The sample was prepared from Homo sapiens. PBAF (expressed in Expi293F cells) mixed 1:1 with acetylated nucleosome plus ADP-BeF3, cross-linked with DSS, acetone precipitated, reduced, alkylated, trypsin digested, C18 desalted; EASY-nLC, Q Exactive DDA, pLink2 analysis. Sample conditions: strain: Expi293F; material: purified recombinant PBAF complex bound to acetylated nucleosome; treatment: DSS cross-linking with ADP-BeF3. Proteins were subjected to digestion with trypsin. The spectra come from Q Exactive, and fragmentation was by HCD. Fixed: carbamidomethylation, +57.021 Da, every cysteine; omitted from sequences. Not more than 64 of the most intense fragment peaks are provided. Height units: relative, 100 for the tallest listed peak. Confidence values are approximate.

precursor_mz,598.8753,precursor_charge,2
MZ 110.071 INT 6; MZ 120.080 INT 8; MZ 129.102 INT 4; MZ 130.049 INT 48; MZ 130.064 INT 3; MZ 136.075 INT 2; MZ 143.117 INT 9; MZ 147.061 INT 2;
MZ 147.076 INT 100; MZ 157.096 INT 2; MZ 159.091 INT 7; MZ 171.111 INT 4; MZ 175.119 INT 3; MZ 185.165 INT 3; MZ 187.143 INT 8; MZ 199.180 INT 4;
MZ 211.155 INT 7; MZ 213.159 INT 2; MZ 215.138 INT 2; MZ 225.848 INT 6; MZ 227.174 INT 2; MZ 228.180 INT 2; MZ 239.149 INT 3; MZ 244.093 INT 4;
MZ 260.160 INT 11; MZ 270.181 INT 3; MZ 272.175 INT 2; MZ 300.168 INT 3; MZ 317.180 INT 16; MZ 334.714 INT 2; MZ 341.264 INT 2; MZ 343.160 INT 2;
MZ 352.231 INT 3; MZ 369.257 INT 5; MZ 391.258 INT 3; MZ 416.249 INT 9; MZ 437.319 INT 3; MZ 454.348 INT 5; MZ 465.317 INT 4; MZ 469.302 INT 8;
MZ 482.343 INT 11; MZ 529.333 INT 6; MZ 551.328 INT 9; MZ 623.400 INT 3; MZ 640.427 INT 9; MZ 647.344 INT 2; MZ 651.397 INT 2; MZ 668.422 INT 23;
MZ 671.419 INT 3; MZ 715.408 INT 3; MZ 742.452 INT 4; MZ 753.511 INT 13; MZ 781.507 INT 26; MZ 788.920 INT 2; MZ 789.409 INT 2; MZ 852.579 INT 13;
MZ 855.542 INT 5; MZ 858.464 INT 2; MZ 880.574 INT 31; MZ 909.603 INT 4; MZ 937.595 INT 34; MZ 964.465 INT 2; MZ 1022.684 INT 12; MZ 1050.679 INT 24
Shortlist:
- RVLLWLVGLQ | almost certain
Molecular formula: C58H97N15O12 | Monoisotopic mass: 1195.7441 Da | Backbone bonds with an ion: 7 of 9 | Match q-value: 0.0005 | From protein: Histone acetyltransferase KAT2A (KAT2A, Q92830) | Organism: Homo sapiens | Specificity: one end was not made by the enzyme
Fragment assignments: 147.076 = y1 | 260.160 = y2 | 317.180 = y3 | 416.249 = y4 | 529.333 = y5 | 715.408 = y6 | 369.257 = b3 | 482.343 = b4 | 668.422 = b5 | 334.714 = b5^2 | 781.507 = b6 | 391.258 = b6^2 | 880.574 = b7 | 937.595 = b8 | 469.302 = b8^2 | 1050.679 = b9 | 130.049 = y1-NH3 | 239.149 = b2-NH3 | 352.231 = b3-NH3 | 465.317 = b4-NH3 | 651.397 = b5-NH3 | 228.180 = a2 | 341.264 = a3 | 454.348 = a4 | 640.427 = a5 | 753.511 = a6 | 852.579 = a7 | 909.603 = a8 | 1022.684 = a9 | 129.102 = internal VG-CO | 143.117 = internal GL-CO | 157.096 = internal VG | 171.111 = internal GL | 185.165 = internal VL-CO | 199.180 = internal LL-CO | 213.159 = internal VL | 227.174 = internal LL | 270.181 = internal LVG | 272.175 = internal LW-CO | 300.168 = internal LW | 159.091 = immonium W